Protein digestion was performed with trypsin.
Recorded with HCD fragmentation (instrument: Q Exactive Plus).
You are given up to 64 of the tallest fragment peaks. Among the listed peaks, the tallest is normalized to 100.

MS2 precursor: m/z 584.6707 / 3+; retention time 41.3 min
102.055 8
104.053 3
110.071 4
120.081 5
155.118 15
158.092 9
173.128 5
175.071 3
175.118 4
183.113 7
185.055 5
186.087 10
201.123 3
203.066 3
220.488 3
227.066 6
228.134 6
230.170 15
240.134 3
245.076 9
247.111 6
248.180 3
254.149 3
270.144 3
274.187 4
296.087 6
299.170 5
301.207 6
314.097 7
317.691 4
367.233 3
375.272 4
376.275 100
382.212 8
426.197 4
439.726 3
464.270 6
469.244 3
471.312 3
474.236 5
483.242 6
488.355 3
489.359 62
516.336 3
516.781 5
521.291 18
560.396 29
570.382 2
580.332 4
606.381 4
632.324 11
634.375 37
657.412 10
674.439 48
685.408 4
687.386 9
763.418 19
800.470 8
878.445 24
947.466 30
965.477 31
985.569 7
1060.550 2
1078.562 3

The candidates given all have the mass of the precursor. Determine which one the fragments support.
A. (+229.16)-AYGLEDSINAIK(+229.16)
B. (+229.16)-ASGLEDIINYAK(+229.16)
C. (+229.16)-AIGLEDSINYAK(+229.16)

Candidate A. Matching b and y ions: 12 for A, 3 for B and 3 for C.

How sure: 0.99
Fragment ions: 102.055 (imm E) | 158.092 (internal NA-CO) | 173.128 (internal SI-CO) | 175.071 (internal DS-CO) | 183.113 (internal SI-H2O) | 185.055 (internal DS-H2O) | 186.087 (internal NA) | 201.123 (internal SI) | 203.066 (internal DS) | 227.066 (internal ED-H2O) | 228.134 (internal IN) | 230.170 (intact tag) | 245.076 (internal ED) | 299.170 (internal INA) | 301.207 (b1) | 376.275 (y1) | 464.270 (b2) | 489.359 (y2) | 521.291 (b3) | 560.396 (y3) | 606.381 (a4) | 634.375 (b4) | 657.412 (y4-NH3) | 674.439 (y4) | 763.418 (b5) | 878.445 (b6) | 947.466 (b7-H2O) | 965.477 (b7) | 1060.550 (b8-H2O) | 1078.562 (b8)